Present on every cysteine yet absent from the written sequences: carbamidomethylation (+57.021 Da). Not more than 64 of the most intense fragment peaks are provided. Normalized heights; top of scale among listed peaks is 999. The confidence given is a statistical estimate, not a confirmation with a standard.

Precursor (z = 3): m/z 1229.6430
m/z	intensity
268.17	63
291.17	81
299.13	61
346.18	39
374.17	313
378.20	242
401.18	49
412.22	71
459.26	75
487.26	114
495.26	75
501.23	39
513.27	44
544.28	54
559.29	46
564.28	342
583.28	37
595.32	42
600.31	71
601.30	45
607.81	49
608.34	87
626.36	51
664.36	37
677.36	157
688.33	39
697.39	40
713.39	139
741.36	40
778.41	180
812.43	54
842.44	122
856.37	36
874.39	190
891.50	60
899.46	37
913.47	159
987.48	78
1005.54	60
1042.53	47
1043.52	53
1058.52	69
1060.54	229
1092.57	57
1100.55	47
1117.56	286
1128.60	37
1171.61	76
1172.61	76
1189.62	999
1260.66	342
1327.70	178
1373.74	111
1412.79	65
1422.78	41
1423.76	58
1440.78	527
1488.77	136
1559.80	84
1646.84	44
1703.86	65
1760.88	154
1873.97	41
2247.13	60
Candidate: KASQNAIEAFGPLLPEFLGGSADLAPSNLTLWSGSK
Posterior probability: 0.99
Other contenders: none
Chemical formula: C167H260N42O52
Theoretical neutral mass: 3685.8992 Da
Bond coverage: 26 of 35
Protein: Transketolase 1 (tktA, P27302)
Residues: 359-394
Species: Escherichia coli
Neutral mass: 3685.907 Da
Stretches of unproven order: K1-A6, P15-F17, G34-K36
Marked peaks: 268.17 [internal GPL]; 291.17 [y3]; 299.13 [internal PSN]; 374.17 [internal PEF]; 378.20 [y4]; 401.18 [internal ASQN]; 412.22 [internal PSNL]; 487.26 [internal LPEF]; 513.27 [internal PSNLT]; 544.28 [internal PEFLG]; 559.29 [b11^2]; 564.28 [y5]; 583.28 [b6-NH3]; 595.32 [y11^2]; 600.31 [b6]; 601.30 [internal PEFLGG]; 607.81 [b12^2]; 664.36 [b13^2]; 677.36 [y6]; 697.39 [internal PLLPEF]; 713.39 [b7]; 778.41 [y7]; 842.44 [b8]; 891.50 [y8]; 913.47 [b9]; 1005.54 [y9]; 1042.53 [b10-H2O]; 1043.52 [b10-NH3]; 1060.54 [b10]; 1092.57 [y10]; 1100.55 [b11-NH3]; 1117.56 [b11]; 1171.61 [y11-H2O]; 1172.61 [y11-H2O iso1]; 1189.62 [y11]; 1260.66 [y12]; 1327.70 [b13]; 1373.74 [y13]; 1412.79 [a14]; 1422.78 [b14-H2O]; 1423.76 [b14-NH3]; 1440.78 [b14]; 1488.77 [y14]; 1559.80 [y15]; 1646.84 [y16]; 1703.86 [y17]; 1760.88 [y18]; 1873.97 [y19]; 2247.13 [y22]

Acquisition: Organism(s): Escherichia coli. Cleavage enzyme: trypsin. Recorded with HCD fragmentation (instrument: Q Exactive).